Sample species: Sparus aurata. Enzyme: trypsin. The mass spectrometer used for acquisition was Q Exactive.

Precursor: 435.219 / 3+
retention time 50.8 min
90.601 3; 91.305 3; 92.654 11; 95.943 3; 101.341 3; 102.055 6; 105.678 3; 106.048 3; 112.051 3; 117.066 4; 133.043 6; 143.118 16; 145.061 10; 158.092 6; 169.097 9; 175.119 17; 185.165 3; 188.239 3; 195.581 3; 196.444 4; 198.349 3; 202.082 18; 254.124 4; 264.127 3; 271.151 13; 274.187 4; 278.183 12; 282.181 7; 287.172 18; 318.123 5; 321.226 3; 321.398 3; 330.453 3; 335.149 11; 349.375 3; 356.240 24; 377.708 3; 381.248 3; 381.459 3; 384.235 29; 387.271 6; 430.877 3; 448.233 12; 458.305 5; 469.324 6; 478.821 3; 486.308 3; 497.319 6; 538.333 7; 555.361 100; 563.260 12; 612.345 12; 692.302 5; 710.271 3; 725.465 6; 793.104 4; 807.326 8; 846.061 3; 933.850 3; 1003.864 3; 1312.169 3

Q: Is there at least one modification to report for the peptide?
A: Yes, the peptide carries carbamidomethylation on C9.

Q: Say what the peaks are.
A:
  175.119 y1 +R
  335.149 y2 +C(+57.02)
  448.233 y3 +L
  563.260 y4 +D
  692.302 y5 +E
  807.326 y6 +D
  271.151 b2 +RN
  384.235 b3 +L
  497.319 b4 +L
  612.345 b5 +D
  158.092 y1-NH3
  318.123 y2-NH3
  254.124 b2-NH3
  356.240 a3
  469.324 a4
  102.055 imm E
  133.043 imm C(cam)

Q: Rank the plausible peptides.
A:
1. RNLLDEDLC(+57.02)R (0.99)

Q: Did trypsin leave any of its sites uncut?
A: 1, on the C-terminal side of R1.

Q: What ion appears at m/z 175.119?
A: What appears at m/z 175.119 is y1, namely the last residue (R), charge 1+.

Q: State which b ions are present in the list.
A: b2, b3, b4 and b5.